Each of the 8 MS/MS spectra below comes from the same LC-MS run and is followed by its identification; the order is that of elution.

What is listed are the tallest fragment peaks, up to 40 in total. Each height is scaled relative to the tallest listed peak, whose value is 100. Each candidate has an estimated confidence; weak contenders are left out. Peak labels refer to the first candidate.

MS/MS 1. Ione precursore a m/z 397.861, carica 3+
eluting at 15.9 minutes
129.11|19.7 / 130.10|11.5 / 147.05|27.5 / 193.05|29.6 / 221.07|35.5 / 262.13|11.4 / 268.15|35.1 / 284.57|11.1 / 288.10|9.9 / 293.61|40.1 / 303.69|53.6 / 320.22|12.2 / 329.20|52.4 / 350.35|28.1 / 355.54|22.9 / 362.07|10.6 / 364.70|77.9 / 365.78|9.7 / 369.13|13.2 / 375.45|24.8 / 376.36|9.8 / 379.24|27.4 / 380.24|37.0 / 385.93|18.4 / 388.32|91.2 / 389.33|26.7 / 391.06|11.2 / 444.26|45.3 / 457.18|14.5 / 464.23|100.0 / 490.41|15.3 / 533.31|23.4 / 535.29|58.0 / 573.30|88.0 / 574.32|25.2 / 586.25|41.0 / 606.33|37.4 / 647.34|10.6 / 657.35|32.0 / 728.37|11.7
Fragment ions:
y(1)+: 147.05
y(2)+: 262.13
y(4)+: 464.23
y(5)+: 535.29
y(5)++: 268.15
y(6)+: 606.33
y(6)++: 303.69
b(6)+: 586.25
b(6)++: 293.61
b(7)+: 657.35
b(7)++: 329.20
b(8)+: 728.37
b(8)++: 364.70
b(7)-H2O++: 320.22
y(1)-H2O+ or b(3)++: 129.11
Suggested sequence: AKGEAEAAAMDK [near certain]
Chemical formula: C48H82N14O19S
Calculated monoisotopic mass: 1190.5601 Da
From protein: Flotillin (SAMN02745229_00320, A0A1M5QHN4)
Protein's organism: Butyrivibrio fibrisolvens
Neutral mass: 1190.561 Da

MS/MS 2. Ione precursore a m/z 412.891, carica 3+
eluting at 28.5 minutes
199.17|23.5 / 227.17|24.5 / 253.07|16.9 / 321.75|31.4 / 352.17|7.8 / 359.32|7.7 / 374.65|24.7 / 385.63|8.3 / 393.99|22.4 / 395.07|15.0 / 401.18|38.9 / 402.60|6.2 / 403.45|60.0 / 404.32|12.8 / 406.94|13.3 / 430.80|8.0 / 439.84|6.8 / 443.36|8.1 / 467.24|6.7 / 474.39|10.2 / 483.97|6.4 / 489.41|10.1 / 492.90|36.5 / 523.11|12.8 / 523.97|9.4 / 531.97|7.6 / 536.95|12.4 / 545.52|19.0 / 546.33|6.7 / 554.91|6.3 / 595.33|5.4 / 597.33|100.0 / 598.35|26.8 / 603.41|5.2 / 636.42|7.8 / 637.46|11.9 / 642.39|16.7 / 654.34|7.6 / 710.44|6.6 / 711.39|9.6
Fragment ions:
y(3)+: 359.32
y(4)+: 474.39
y(5)+: 545.52
y(6)+: 642.39
y(6)++: 321.75
y(7)++: 385.63
y(8)++: 443.36
y(9)++: 492.90
y(10)+++: 374.65
b(2)+: 253.07
b(3)+: 352.17
b(4)+: 467.24
b(5)+: 595.33
b(8)++: 439.84
b(9)++: 489.41
y(9)-H2O++: 483.97
b(8)-H2O++: 430.80
b(10)-H2O++: 536.95
p-H2O+++: 406.94
y(5)+ M+1: 546.33
Suggested sequence: DHVDKPADVLK [near certain]
Chemical formula: C54H89N15O18
Calculated monoisotopic mass: 1235.6510 Da
From protein: Small subunit ribosomal protein S1 (SAMN02745229_03722, A0A1M6EGE7)
Protein's organism: Butyrivibrio fibrisolvens
Neutral mass: 1235.651 Da

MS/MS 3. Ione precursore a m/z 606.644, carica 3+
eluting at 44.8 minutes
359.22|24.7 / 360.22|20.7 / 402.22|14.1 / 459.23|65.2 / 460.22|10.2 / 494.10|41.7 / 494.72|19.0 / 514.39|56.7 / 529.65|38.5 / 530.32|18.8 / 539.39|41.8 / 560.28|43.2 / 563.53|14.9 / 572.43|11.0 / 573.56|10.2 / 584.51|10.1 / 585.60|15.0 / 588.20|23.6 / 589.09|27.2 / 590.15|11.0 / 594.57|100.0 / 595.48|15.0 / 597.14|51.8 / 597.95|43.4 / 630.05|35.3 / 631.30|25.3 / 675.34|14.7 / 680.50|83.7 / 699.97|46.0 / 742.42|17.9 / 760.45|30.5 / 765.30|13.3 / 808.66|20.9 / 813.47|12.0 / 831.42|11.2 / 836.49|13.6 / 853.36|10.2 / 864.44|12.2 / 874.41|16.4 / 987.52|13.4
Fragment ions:
y(3)+: 402.22
y(4)+: 459.23
y(5)+: 560.28
y(6)+: 631.30
y(8)+: 831.42
y(11)++: 572.43
b(6)+: 675.34
b(8)+: 874.41
b(9)+: 987.52
b(9)++: 494.10
b(10)++: 529.65
b(11)++: 594.57
b(12)++: 630.05
b(13)++: 680.50
b(15)++: 765.30
b(14)-H2O++: 699.97
y(7)+ or y(14)++: 760.45
b(16)-H2O++ or y(8)-H2O+: 813.47
y(4)+ M+1: 460.22
Suggested sequence: ALNM(ox)TQAQLAEATGINR [near certain]
Chemical formula: C74H128N24O27S
Calculated monoisotopic mass: 1816.9101 Da
From protein: UDP-glucose 6-dehydrogenase (SAMN02745229_01581, A0A1M5YMF6)
Protein's organism: Butyrivibrio fibrisolvens
Neutral mass: 1816.910 Da

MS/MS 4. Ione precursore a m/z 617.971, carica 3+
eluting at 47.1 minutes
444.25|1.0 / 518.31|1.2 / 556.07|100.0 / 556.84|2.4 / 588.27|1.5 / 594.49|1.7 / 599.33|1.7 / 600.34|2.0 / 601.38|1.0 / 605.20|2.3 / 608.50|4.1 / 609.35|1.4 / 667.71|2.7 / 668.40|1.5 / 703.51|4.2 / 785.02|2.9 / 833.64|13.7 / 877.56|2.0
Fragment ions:
y(12)++: 667.71
y(13)++: 703.51
y(14)++: 785.02
y(15)++: 833.64
y(15)+++: 556.07
Suggested sequence: ADPYANFSELRPGTASR [very likely]
Chemical formula: C80H122N24O27
Calculated monoisotopic mass: 1850.8911 Da
From protein: 1,4-alpha-glucan branching enzyme GlgB (glgB, A0A1M5ZPA4)
Protein's organism: Butyrivibrio fibrisolvens
Neutral mass: 1850.891 Da

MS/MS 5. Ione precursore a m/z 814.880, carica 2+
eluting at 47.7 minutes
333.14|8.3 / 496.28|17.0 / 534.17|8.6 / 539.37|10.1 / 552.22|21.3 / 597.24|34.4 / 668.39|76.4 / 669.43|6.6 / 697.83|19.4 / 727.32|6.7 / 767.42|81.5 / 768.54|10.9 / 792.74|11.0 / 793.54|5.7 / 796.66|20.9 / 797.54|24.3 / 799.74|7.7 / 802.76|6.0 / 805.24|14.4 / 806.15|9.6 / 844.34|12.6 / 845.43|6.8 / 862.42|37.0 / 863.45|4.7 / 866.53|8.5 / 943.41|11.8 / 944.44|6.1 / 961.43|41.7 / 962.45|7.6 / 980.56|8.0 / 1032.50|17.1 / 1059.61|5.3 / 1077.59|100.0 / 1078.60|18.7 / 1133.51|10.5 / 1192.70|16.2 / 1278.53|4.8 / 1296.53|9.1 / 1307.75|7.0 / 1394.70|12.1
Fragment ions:
y(3)+: 333.14
y(4)+: 496.28
y(5)+: 597.24
y(6)+: 668.39
y(7)+: 767.42
y(8)+: 866.53
y(9)+: 980.56
y(10)+: 1077.59
y(10)++: 539.37
y(11)+: 1192.70
y(12)+: 1307.75
y(13)+: 1394.70
y(13)++: 697.83
b(5)+: 552.22
b(8)+: 862.42
b(9)+: 961.43
b(10)+: 1032.50
b(11)+: 1133.51
b(12)+: 1296.53
y(10)-H2O+: 1059.61
b(5)-H2O+: 534.17
b(8)-H2O+: 844.34
b(9)-H2O+: 943.41
b(12)-H2O+: 1278.53
y(6)+ M+1: 669.43
y(7)+ M+1: 768.54
b(8)+ M+1: 863.45
y(10)+ M+1: 1078.60
Suggested sequence: SFSDDPNVVATYGTR [near certain]
Chemical formula: C70H105N19O26
Calculated monoisotopic mass: 1627.7478 Da
From protein: beta-N-acetylhexosaminidase (SAMN02745229_01788, A0A1M5YXQ4)
Protein's organism: Butyrivibrio fibrisolvens
Neutral mass: 1627.745 Da

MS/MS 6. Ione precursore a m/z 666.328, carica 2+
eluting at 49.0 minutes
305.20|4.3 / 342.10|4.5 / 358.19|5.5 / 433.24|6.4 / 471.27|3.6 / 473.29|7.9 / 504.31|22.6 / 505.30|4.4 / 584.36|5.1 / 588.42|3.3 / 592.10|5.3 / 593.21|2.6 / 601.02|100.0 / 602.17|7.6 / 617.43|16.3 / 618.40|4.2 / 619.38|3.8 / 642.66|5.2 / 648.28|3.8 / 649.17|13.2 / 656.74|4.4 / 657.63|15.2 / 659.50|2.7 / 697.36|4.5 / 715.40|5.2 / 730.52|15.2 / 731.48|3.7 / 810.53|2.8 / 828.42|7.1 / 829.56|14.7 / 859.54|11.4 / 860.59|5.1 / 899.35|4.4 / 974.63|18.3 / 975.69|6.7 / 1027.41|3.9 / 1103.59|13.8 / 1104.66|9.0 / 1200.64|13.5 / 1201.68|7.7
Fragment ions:
y(3)+: 305.20
y(4)+: 433.24
y(5)+: 504.31
y(6)+: 617.43
y(7)+: 730.52
y(8)+: 859.54
y(9)+: 974.63
y(10)+: 1103.59
y(11)+: 1200.64
y(11)++: 601.02
b(3)+: 358.19
b(4)+: 473.29
b(6)+: 715.40
b(7)+: 828.42
b(8)+: 899.35
b(9)+: 1027.41
b(5)-H2O+: 584.36
b(6)-H2O+: 697.36
b(7)-H2O+: 810.53
p-H2O++: 657.63
y(5)+ M+1: 505.30
y(6)+ M+1: 618.40
y(7)+ M+1: 731.48
y(8)+ M+1: 860.59
y(9)+ M+1: 975.69
y(10)+ M+1: 1104.66
y(11)+ M+1: 1201.68
Suggested sequence: MPEDELLAQASK [near certain]
Chemical formula: C56H94N14O21S
Calculated monoisotopic mass: 1330.6439 Da
From protein: AAA+ ATPase domain-containing protein (SAMN02745229_00942, A0A1M5W822)
Protein's organism: Butyrivibrio fibrisolvens
Neutral mass: 1330.641 Da

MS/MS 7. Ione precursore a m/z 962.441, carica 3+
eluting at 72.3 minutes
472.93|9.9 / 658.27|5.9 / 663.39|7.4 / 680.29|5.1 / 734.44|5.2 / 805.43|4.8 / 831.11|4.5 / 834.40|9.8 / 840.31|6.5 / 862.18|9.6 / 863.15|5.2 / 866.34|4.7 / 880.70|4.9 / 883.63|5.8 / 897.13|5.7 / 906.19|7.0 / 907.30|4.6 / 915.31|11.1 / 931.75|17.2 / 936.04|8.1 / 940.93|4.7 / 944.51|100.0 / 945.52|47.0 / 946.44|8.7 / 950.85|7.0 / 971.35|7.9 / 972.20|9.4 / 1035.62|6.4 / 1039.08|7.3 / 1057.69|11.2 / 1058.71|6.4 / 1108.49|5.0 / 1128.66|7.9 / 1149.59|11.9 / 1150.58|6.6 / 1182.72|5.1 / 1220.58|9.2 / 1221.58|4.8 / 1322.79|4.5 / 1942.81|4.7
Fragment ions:
y(6)+: 663.39
y(9)+: 944.51
y(9)++: 472.93
y(10)+: 1057.69
y(11)+: 1128.66
b(7)+: 834.40
b(9)+: 1149.59
b(10)+: 1220.58
b(16)++: 915.31
b(17)++: 971.35
y(9)+ M+1: 945.52
y(10)+ M+1: 1058.71
b(9)+ M+1: 1150.58
b(10)+ M+1: 1221.58
Suggested sequence: SNPQDEYEWATTGDYAIPALSTEAQK [very likely]
Chemical formula: C126H185N31O47
Calculated monoisotopic mass: 2884.3039 Da
From protein: Putative aldouronate transport system substrate-binding protein (SAMN02745229_03075, A0A1M6B2Y1)
Protein's organism: Butyrivibrio fibrisolvens
Neutral mass: 2884.301 Da

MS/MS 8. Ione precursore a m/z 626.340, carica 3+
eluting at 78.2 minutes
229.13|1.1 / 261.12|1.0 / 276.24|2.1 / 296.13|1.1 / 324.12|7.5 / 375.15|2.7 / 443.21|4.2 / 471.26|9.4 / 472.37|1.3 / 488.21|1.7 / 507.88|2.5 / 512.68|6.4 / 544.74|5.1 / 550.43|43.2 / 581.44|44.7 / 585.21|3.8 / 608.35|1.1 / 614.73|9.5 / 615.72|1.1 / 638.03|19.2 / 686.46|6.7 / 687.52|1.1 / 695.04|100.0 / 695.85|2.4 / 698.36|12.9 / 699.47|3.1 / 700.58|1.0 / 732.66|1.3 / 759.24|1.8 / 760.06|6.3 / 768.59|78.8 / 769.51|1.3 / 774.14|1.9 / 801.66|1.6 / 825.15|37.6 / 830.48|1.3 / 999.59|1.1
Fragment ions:
y(2)+: 276.24
y(8)++: 443.21
y(9)++: 507.88
y(10)++: 581.44
y(11)++: 638.03
y(12)++: 695.04
y(13)++: 768.59
y(13)+++: 512.68
y(14)++: 825.15
y(14)+++: 550.43
b(3)-H2O+: 324.12
b(5)-H2O+: 585.21
b(4)-H2O+ or y(4)-NH3+: 471.26
b(6)-H2O+ or y(6)-NH3+: 698.36
Suggested sequence: EVLFNIFEGLVKPDEK [near certain]
Chemical formula: C88H137N19O26
Calculated monoisotopic mass: 1875.9982 Da
From protein: Peptide/nickel transport system substrate-binding protein (SAMN02745229_00618, A0A1M5TTC9)
Protein's organism: Butyrivibrio fibrisolvens
Neutral mass: 1875.998 Da

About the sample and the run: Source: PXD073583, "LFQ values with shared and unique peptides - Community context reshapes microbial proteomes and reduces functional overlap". Sample conditions: medium: YCFA medium. Protein digestion was performed with trypsin. The data were collected using CID fragmentation. Expect fragment mass errors of up to 0.5 m/z.